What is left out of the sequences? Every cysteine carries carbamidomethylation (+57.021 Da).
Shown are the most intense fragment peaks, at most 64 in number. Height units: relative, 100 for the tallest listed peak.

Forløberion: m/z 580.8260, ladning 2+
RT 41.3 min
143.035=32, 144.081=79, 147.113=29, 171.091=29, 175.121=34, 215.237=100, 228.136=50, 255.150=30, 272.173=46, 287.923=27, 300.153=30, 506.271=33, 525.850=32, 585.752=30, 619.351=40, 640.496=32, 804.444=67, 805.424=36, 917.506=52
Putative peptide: SGVINALAYPR
Estimated confidence: 0.99
PTMs: none; Precursor mass error: +2.1 ppm; Matched intensity: 37%; Backbone bonds with an ion: 6 of 10; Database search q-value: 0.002; Observed mass: 1159.637 Da; Stretches of unproven order: S1-V3, N5-A6, A8-Y9
Ion assignments: 175.12 = y1; 255.15 = y2-NH3; 272.17 = y2; 506.27 = y4; 619.35 = y5; 804.44 = y7; 917.51 = y8

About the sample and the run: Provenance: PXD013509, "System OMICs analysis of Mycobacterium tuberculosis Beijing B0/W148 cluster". Source species: Mycobacterium tuberculosis. Recorded for this sample: material: cells; medium: Middlebrook 7H9 with OADC; extract: whole-cell lysate, in-gel trypsin digest. Proteolytic enzyme: trypsin. The instrument used was Q Exactive.